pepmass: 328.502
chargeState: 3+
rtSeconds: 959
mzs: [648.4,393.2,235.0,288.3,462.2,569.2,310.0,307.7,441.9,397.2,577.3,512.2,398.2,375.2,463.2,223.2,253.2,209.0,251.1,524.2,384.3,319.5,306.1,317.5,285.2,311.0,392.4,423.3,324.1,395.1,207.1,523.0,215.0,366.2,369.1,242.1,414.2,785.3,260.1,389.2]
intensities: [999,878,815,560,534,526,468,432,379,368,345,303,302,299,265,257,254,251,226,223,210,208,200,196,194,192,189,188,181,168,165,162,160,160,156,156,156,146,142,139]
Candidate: TPHADSSIR
Confidence in the match: 99%
Modified residues: none
Formula: C40H66N14O15
Calculated monoisotopic mass: 982.4832 Da
Bond coverage: 7 of 8
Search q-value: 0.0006
Taxon: Bacillus subtilis
Order not fixed by the main ion series: I8-R9
What each peak is:
288.3	y2+
375.2	y3+
389.2	b4-H2O+
393.2	y7++
441.9	y8++
462.2	y4+
577.3	y5+
648.4	y6+
785.3	y7+

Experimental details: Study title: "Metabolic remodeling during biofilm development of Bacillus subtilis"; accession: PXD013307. Source organism: Bacillus subtilis subsp. subtilis NCIB 3610 = ATCC 6051 = DSM 10. Sample conditions: strain: NCIB 3610; material: pellicle biofilm cells; time: 32 h. Protease for the digest: trypsin. Spectra were acquired by HCD fragmentation. Expect fragment mass errors of up to 0.5 m/z.